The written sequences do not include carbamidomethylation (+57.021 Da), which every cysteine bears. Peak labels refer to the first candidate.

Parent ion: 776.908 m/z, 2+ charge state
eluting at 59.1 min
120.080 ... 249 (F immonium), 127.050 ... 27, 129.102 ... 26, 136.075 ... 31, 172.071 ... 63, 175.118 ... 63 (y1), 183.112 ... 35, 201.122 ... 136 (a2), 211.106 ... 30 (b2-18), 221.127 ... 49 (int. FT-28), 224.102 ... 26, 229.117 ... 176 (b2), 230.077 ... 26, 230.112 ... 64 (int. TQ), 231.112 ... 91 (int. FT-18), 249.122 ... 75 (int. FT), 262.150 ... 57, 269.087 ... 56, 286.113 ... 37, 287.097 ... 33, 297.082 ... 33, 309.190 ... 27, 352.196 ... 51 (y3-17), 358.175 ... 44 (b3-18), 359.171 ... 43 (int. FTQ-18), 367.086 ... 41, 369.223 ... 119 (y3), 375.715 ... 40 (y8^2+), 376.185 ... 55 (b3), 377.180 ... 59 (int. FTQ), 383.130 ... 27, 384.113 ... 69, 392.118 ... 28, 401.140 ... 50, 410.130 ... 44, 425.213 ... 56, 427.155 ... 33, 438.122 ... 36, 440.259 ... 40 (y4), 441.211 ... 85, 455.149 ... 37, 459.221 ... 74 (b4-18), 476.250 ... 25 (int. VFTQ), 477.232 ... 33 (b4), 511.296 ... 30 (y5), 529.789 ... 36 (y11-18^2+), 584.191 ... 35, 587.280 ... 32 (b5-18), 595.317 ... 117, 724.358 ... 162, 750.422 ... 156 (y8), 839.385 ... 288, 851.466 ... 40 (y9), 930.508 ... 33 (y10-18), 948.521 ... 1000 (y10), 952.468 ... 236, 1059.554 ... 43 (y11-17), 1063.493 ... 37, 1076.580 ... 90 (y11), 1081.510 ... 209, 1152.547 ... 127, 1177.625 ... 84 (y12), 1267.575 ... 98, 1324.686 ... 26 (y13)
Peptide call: EVFTQPTPAAAAPPR
Probability: 99%
PTMs: none
Calculated mass: 1551.8045 Da
Intensity explained: 57%
Protein match: mitogen-activated protein kinase kinase (MAP2K6, A0A671YP87)
Another precursor seems to contribute: NGNDAEIDEGLYSR/2 at m/z 776.85, with b2 172.07, y2 262.15, b3 286.11, b4 401.14, y3 425.21, y5 595.32, y6 724.36, y7 839.39, y8 952.47, y9 1081.51, y10 1152.55, y11 1267.58

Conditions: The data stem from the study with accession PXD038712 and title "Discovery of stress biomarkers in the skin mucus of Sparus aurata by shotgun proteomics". The sample is from Sparus aurata. Enzyme used for proteolysis: trypsin. Measured on Q Exactive.